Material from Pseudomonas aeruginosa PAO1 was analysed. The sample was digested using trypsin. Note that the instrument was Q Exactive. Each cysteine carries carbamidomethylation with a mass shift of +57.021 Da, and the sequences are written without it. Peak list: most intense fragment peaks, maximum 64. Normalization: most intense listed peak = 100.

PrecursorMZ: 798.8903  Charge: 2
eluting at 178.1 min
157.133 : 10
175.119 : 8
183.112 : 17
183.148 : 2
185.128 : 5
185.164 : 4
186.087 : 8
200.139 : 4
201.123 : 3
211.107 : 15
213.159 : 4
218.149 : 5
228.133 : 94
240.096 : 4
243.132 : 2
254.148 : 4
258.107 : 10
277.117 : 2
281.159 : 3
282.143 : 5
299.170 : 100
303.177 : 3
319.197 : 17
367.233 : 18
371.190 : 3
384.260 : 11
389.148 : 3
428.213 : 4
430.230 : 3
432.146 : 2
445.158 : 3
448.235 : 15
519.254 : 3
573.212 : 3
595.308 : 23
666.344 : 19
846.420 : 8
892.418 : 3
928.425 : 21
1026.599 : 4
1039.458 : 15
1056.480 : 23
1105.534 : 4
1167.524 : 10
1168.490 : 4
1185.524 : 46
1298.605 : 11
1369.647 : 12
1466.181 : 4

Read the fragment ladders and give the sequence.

With m/z 798.8903 and charge 2+, the precursor has a neutral mass of 1595.766 Da.

From the C-terminus, the y series, with water plus one proton (19.018) as its origin:
y2 218.149: +199.131 = perhaps A + K (order unknown)
y3 319.197: +101.048 = T
y4 448.235: +129.038 = E
y5 595.308: +147.073 = F
y6 666.344: +71.036 = A
y8 928.425: +262.081 = perhaps D + F, or D + M(+15.99), or M + M (order unknown)
y9 1056.480: +128.055 = Q
y10 1185.524: +129.044 = E
y11 1298.605: +113.081 = L/I
y12 1369.647: +71.042 = A
What is left from the last y ion to MH+: 227.13 = perhaps A + R, or L/I + N, or Q + V (order unknown)

Reading the b ions from the N-terminus, with a proton (1.007) as the start:
b2 228.133: +227.126 = perhaps A + R, or L/I + N, or Q + V (order unknown)
b3 299.170: +71.037 = A

That gives [gap 227.126]ALEQ[gap 262.081]AFET[gap 199.131]; these steps do not settle the rest. Any L could be I.

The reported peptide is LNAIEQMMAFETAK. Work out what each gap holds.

227.126 Da is LN, whose residues add up to 227.127.
262.081 Da is MM, whose residues add up to 262.081.
199.131 Da is AK, whose residues add up to 199.132.
Total: 1595.769 Da calculated, 1595.766 Da from the precursor.

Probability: 99%
Peak labels: 218.149 [y2+]; 319.197 [y3+]; 448.235 [y4+]; 595.308 [y5+]; 666.344 [y6+]; 928.425 [y8+]; 1056.480 [y9+]; 1185.524 [y10+]; 1298.605 [y11+]; 1369.647 [y12+]; 228.133 [b2+]; 299.170 [b3+]; 201.123 [y2-NH3+]; 430.230 [y4-H2O+]; 1039.458 [y9-NH3+]; 1167.524 [y10-H2O+]; 1168.490 [y10-NH3+]; 211.107 [b2-NH3+]; 281.159 [b3-H2O+]; 282.143 [b3-NH3+]; 200.139 [a2+]; 157.133 [int(AI-CO)]; 185.128 [int(AI)]; 186.087 [int(NA)]; 240.096 [int(EQ-H2O)]; 243.132 [int(IE)]; 258.107 [int(EQ)]; 277.117 [int(FE)]; 371.190 [int(IEQ)]; 389.148 [int(EQM)]; 428.213 [int(NAIE)]